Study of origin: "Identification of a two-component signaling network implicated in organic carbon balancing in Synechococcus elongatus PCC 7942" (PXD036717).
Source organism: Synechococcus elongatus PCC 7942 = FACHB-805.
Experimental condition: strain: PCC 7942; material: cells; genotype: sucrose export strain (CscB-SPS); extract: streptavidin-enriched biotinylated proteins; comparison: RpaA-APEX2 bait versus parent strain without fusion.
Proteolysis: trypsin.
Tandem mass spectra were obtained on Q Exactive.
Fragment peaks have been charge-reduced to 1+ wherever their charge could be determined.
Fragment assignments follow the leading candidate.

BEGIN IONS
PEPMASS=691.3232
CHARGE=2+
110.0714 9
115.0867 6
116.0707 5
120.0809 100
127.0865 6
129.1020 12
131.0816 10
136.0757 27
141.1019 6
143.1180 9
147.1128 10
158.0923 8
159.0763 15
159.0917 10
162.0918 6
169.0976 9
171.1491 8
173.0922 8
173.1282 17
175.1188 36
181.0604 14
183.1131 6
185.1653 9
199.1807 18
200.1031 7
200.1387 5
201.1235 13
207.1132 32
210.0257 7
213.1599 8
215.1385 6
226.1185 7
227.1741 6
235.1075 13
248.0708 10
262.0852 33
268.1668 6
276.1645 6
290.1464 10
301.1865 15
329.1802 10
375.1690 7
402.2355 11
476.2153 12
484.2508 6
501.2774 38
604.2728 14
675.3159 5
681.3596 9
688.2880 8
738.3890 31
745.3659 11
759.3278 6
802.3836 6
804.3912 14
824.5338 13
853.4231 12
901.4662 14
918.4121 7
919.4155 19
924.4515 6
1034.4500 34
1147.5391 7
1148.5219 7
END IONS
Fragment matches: 147.1128 y1 | 301.1865 y3 | 402.2355 y4 | 804.3912 y7 | 919.4155 y8 | 1034.4500 y9 | 1147.5391 y10 | 235.1075 b2 | 129.1020 y1-H2O | 207.1132 a2 | 120.0809 immonium F | 159.0917 immonium W
Sequences that fit: {"FSIDDSEWTGPK": "90%"}
Modified residues: none | Elemental formula: C62H88N14O22 | Calculated monoisotopic mass: 1380.6198 Da | Precursor mass error: +8.7 ppm | Share of listed intensity explained: 32% | Backbone bonds with an ion: 7 of 11 | Measured neutral mass: 1380.632 Da